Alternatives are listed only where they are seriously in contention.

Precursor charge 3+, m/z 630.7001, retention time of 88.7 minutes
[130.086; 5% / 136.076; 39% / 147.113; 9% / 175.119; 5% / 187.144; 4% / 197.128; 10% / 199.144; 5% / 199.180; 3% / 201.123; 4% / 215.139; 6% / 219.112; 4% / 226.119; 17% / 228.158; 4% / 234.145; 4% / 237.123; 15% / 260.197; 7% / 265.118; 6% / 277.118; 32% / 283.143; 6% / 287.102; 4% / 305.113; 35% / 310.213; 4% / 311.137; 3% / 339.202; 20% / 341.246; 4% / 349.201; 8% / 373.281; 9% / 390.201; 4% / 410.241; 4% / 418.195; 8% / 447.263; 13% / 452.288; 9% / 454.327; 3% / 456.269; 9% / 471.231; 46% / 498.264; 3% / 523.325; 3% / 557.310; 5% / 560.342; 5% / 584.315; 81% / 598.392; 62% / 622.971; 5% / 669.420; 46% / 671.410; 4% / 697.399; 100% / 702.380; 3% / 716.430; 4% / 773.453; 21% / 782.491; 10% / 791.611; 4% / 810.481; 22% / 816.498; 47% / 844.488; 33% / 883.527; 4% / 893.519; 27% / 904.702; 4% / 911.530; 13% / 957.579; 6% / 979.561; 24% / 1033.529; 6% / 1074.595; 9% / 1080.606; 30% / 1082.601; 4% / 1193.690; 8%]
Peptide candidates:
* RAGADIIITYFAPQLLK: almost certain
Mods: none
Theoretical neutral mass: 1889.0775 Da
Precursor error: +0.5 ppm
Share of listed intensity explained: 71%
Cleavages seen: 10 of 16
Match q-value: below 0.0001
Protein match: Delta-aminolevulinic acid dehydratase (Alad, P10518)
Protein's organism: Mus musculus
Peaks accounted for: 697.399 = b7, 584.315 = b6, 598.392 = y5, 816.498 = y7, 471.231 = b5, 136.076 = imm. Y, 1080.606 = y9, 893.519 = b9-H2O, 979.561 = y8, 810.481 = b8, 339.202 = int PQL, 226.119 = int PQ, 237.123 = int TY-CO, 447.263 = b9-H2O 2+, 911.530 = b9, 782.491 = a8, 197.128 = int IT-H2O, 452.288 = int PQLL, 373.281 = y3, 456.269 = b9 2+, 147.113 = y1, 1074.595 = b10, 1193.690 = y10, 349.201 = b7 2+, 260.197 = y2, 283.143 = int YF-CO, 265.118 = int TY, 215.139 = int IT, 130.086 = y1-NH3, 410.241 = int APQL, 187.144 = y3 2+, 219.112 = int FA, 311.137 = int YF

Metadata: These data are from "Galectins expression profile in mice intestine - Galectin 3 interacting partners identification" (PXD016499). Sampled organism(s): Mus musculus. Experimental condition: strain: C57BL/6; material: jejunum enterocytes. For digestion, trypsin was used. Peptide fragmentation: HCD.